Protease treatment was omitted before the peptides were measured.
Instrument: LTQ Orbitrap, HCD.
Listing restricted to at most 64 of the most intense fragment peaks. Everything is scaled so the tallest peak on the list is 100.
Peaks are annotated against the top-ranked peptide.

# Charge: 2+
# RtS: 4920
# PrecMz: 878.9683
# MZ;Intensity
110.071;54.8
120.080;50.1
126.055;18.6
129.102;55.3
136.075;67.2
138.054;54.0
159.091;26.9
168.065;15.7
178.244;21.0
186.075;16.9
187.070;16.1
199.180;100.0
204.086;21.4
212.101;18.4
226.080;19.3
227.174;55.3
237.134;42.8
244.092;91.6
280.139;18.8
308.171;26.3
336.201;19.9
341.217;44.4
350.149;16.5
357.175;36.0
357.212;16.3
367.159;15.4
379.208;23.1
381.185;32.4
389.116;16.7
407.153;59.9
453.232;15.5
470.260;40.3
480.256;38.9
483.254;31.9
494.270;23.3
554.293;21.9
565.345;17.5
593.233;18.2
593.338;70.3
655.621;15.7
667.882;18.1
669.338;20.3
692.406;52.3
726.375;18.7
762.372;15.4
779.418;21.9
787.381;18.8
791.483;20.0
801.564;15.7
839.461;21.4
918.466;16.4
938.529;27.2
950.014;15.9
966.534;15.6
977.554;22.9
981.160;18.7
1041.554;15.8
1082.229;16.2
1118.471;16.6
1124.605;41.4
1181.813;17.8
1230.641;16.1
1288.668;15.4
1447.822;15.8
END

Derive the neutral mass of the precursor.
Computed: 1755.922 Da. Method: (m/z − 1.00728) × 2.

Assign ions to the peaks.
483.254 (y4); 554.293 (y5 +A); 726.375 (y7 +TA); 839.461 (y8 +L); 938.529 (y9 +V); 1124.605 (y10 +W); 227.174 (b2 +LI); 341.217 (b3 +N); 470.260 (b4 +E); 918.466 (b7 +YWV); 453.232 (b4-NH3); 199.180 (a2); 280.139 (internal AAH); 308.171 (internal AHV); 336.201 (internal HVV); 357.175 (internal INE); 357.212 (internal LTAA); 379.208 (internal AAHV); 381.185 (internal TAAH); 407.153 (internal NEY); 593.233 (internal NEYW); 110.071 (imm H); 136.075 (imm Y); 159.091 (imm W)

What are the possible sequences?
LINEYWVLTAAHVVE
Est. probability: 99%
Next best: n/a

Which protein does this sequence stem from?
Complement C1s subcomponent (C1S, P09871), residues 464 to 478.

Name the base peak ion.
m/z 199.180, ion a2, the first 2 residues (LI), charge 1+, minus CO.

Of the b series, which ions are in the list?
b2, b3, b4 and b7.

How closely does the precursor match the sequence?
Referenced to the computed m/z of 878.9671, the error is +1.4 ppm.